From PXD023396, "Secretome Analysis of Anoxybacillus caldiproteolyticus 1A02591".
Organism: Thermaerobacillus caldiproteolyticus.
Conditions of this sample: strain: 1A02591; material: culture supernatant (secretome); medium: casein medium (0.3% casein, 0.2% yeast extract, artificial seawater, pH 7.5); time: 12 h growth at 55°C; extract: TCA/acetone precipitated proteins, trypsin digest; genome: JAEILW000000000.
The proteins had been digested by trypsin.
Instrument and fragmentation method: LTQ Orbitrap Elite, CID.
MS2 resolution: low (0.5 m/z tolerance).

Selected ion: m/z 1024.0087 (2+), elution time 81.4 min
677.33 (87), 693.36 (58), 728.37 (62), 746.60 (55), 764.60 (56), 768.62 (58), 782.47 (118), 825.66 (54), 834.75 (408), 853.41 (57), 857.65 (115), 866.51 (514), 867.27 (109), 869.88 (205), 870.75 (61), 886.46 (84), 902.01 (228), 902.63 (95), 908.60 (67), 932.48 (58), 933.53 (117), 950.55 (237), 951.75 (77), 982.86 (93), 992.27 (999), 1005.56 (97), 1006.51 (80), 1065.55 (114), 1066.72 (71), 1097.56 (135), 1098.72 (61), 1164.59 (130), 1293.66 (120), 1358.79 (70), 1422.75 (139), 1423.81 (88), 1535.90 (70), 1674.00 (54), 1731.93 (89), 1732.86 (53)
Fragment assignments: y6 = 693.36 | y8 = 950.55 | y9 = 1065.55 | y10 = 1164.59 | y11 = 1293.66 | y12 = 1422.75 | y13 = 1535.90 | y13++ = 768.62 | y15 = 1731.93 | y15++ = 866.51 | b10 = 1097.56 | b15 = 1674.00 | y8-H2O = 932.48 | y8-NH3 = 933.53 | y15-H2O++ = 857.65 | y8 13C = 951.75 | y9 13C = 1066.72 | b10 13C = 1098.72 | y12 13C = 1423.81 | y15 13C = 1732.86
Candidate peptides:
- MIAPVLEEVDQEM[Oxidation]GDKVK [99%]
Formula: C87H147N21O31S2 | Theoretical neutral mass: 2046.0013 Da | Share of listed intensity explained: 43% | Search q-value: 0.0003 | From protein: Thioredoxin (HNR31_000484, A0A7V9Z462) | Position in protein: 34-51 | Taxon: Thermaerobacillus caldiproteolyticus | Measured neutral mass: 2046.003 Da